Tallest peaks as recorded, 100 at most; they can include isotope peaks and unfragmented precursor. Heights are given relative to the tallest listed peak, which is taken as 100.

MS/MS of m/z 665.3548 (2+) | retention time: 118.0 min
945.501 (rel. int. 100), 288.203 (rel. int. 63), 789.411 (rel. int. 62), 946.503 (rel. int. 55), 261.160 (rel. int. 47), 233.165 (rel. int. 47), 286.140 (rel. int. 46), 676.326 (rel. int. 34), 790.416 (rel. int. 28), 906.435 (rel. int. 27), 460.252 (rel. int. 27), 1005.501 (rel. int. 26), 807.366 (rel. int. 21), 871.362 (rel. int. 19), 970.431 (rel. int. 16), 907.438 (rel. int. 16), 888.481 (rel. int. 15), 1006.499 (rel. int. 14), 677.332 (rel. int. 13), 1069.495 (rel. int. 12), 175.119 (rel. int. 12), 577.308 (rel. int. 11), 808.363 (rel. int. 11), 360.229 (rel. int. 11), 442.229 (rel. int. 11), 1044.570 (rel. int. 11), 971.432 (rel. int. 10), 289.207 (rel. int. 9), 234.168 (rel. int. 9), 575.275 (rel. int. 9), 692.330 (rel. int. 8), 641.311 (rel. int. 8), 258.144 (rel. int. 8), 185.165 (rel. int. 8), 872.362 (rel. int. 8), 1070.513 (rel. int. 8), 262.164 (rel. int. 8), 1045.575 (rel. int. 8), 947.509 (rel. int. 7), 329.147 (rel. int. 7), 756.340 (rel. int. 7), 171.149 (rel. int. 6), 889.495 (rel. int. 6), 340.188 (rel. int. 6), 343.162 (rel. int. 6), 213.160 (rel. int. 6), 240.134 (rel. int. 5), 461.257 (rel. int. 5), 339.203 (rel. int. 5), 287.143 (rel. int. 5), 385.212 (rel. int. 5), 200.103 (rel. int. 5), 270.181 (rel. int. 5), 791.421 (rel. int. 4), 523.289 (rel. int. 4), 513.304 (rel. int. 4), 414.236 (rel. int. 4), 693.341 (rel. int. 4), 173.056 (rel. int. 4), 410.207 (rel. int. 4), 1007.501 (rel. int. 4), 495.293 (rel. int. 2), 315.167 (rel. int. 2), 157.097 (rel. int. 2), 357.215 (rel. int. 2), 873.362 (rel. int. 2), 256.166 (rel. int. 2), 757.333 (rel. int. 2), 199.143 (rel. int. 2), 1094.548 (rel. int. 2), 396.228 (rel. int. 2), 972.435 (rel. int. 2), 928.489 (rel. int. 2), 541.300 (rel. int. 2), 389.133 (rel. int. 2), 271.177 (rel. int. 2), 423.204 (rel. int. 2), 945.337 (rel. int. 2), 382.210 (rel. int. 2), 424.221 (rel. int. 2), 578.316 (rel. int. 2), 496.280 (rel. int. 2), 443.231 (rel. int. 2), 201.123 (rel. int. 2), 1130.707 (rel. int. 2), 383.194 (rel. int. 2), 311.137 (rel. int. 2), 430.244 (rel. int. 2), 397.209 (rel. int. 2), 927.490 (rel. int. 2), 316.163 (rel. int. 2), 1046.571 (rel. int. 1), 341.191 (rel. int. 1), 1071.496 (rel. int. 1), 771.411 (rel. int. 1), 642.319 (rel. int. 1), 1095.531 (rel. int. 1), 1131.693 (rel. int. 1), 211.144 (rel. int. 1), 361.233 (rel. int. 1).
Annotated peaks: 157.097 VG internal, 173.056 b2, 175.119 y1, 185.165 LV-CO internal, 213.160 LV internal, 256.166 VGV internal, 258.144 a3, 270.181 LVG internal, 271.177 y2-NH3, 286.140 b3, 287.143 b3 M+1, 288.203 y2, 289.207 y2 M+1, 357.215 a4, 385.212 b4, 389.133 TDGD internal, 414.236 a5, 424.221 b5-H2O, 442.229 b5, 443.231 b5 M+1, 460.252 y4, 461.257 y4 M+1, 513.304 a6, 523.289 b6-H2O, 541.300 b6, 575.275 y5, 676.326 y6, 677.332 y6 M+1, 789.411 y7, 790.416 y7 M+1, 791.421 y7 M+2, 888.481 y8, 945.501 y9, 946.503 y9 M+1, 947.509 y9 M+2, 1044.570 y10, 1045.575 y10 M+1, 1046.571 y10 M+2
Proposed sequence: GDLVGVITDGDIR (almost certain)
Monoisotopic mass: 1328.6936 Da; Precursor error: +1.1 ppm; Bonds covered: 10 of 12; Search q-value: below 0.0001; Species: Bdellovibrio bacteriovorus; Observed mass: 1328.695 Da
Likely co-fragmented peptide: FLVVDDFATM[+15.9949]R, charge 2, m/z 665.33; its peaks: 261.160 b2, 360.229 b3, 423.204 y3, 641.311 y5, 756.340 y6, 871.362 y7, 970.431 y8, 1069.495 y9

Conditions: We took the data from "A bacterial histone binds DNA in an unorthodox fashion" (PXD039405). Experimental condition: organism: Bdellovibrio bacteriovorus; material: cells; extract: whole cell extract; method: Q Exactive, HCD, 120 min gradient. Enzyme used for proteolysis: trypsin. Frag. method: HCD.